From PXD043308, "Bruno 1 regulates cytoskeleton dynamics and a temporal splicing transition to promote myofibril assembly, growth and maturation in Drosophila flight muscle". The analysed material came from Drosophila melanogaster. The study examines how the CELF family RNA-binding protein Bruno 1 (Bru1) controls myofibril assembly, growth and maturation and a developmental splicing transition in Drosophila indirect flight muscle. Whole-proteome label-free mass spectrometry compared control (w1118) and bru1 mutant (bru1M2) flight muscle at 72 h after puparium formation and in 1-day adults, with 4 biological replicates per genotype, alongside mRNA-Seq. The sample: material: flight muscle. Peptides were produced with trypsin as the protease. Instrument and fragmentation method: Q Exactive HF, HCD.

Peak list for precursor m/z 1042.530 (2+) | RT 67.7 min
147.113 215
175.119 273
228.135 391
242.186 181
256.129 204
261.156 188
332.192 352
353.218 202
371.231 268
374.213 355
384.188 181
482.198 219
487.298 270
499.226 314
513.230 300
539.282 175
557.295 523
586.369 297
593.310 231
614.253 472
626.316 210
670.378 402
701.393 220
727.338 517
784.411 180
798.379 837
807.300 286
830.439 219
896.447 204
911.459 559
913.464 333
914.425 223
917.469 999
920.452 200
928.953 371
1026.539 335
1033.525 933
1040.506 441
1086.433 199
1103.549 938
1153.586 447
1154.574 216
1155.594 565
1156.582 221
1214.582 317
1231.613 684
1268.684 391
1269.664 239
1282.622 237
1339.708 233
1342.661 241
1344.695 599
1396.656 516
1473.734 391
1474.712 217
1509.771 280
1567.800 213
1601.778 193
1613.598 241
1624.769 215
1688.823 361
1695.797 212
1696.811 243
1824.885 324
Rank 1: LNPASQELQWSEDVLAQR
Reliability: 99%
PTMs: none
Calculated mass: 2083.0334 Da
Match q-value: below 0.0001
Protein match: leucine--tRNA ligase (LeuRS-m, Q9VZ82)
Protein's organism: Drosophila melanogaster
Measured neutral mass: 2083.045 Da
What each peak is: 917.469 y8; 1103.549 y9; 1033.525 precursor-H2O²⁺; 1231.613 y10; 1344.695 y11; 228.135 b2; 1473.734 y12; 928.953 y16²⁺; 1688.823 y14; 374.213 y3; 1214.582 y10-NH3; 513.230 int. PASQE; 586.369 y5; 175.119 y1; 487.298 y4; 593.310 b6-H2O; 701.393 y6; 830.439 y7; 626.316 int. PASQEL; 256.129 int. PAS; 920.452 y16-NH3²⁺; 1601.778 y13; 384.188 int. PASQ